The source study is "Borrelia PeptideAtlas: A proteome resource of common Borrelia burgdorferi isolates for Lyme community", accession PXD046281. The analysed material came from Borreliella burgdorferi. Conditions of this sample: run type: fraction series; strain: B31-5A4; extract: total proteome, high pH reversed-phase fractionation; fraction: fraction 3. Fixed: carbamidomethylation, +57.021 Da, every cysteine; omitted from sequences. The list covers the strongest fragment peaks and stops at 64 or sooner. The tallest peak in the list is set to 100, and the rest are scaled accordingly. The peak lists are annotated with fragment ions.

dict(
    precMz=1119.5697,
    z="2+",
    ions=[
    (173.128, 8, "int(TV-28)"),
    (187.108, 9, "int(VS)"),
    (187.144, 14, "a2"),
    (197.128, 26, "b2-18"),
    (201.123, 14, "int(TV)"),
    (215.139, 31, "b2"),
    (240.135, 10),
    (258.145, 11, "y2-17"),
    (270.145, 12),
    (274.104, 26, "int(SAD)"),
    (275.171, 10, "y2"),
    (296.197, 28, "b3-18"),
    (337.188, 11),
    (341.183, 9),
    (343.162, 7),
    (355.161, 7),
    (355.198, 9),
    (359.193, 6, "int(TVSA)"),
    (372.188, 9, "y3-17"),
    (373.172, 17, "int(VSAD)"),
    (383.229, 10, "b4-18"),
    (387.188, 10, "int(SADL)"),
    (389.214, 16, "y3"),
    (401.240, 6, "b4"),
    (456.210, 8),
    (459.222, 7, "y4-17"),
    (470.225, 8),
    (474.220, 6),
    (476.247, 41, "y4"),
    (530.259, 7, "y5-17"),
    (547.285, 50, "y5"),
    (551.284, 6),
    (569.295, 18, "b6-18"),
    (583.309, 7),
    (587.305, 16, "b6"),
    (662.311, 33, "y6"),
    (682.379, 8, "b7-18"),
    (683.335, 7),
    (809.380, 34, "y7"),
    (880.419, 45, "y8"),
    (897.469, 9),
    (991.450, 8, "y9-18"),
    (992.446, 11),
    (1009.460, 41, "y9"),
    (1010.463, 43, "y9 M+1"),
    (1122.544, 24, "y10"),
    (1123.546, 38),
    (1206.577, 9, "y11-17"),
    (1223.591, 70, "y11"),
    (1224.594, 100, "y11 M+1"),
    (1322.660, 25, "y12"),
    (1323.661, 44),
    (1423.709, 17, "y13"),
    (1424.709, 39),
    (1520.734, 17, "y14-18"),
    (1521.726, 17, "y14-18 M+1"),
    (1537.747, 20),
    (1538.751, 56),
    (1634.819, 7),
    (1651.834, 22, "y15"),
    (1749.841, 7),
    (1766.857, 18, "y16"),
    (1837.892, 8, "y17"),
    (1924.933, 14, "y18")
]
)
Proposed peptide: LTVSADLN[Deamidated]TVTLEAFDASNQK
Confidence: 0.85
Calculated monoisotopic mass: 2237.1063 Da
Error: +8.3 ppm
Matched intensity: 74%
Bond coverage: 17 of 20
Observed mass: 2237.125 Da
Stretches of unproven order: L1-T2, L7-N8, Q20-K21